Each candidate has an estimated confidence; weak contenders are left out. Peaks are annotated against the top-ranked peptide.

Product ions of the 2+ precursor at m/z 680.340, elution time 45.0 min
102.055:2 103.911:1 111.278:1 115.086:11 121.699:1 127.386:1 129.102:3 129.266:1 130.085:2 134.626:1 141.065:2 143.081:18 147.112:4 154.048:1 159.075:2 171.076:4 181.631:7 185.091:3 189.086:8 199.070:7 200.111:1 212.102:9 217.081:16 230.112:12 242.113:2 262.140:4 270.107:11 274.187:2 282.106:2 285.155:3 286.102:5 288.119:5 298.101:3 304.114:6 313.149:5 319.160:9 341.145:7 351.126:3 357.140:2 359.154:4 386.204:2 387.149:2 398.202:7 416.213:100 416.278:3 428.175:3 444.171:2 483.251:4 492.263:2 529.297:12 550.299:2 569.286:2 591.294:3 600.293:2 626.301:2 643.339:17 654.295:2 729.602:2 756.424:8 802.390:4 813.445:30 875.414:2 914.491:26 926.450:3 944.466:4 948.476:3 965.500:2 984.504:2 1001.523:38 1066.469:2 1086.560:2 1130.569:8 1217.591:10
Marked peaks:
147.112: y1
262.140: y2
319.160: y3
416.213: y4
529.297: y5
643.339: y6
756.424: y7
813.445: y8
914.491: y9
1001.523: y10
1130.569: y11
1217.591: y12
143.081: b2
230.112: b3
359.154: b4
944.466: b10
129.102: y1-H2O
130.085: y1-NH3
398.202: y4-H2O
984.504: y10-NH3
492.263: y10-H2O++
600.293: y12-H2O++
212.102: b3-H2O
341.145: b4-H2O
428.175: b5-H2O
926.450: b10-H2O
115.086: a2
141.065: internal AS-H2O
159.075: internal AS
171.076: internal ST-H2O
189.086: internal ST
199.070: internal SE-H2O
217.081: internal SE
270.107: internal PGD
285.155: internal GLN
286.102: internal SES-H2O
288.119: internal ASE
304.114: internal SES
386.204: internal TGLN
102.055: imm. E
Ranking: {"AASESTGLNLPGDK": "99%"}
Modifications: none | Theoretical neutral mass: 1358.6678 Da | Explained intensity: 85% | Bond coverage: 12 of 13 | Observed mass: 1358.665 Da | Order not shown by the fragments: none

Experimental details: The sample was prepared from Arabidopsis thaliana. Conditions of this sample: genotype: DCS2 overexpression (YFP tag); treatment: immunoprecipitation bait DCS2 (YFP tag). Enzyme used for proteolysis: trypsin. Setup: Orbitrap Fusion, HCD.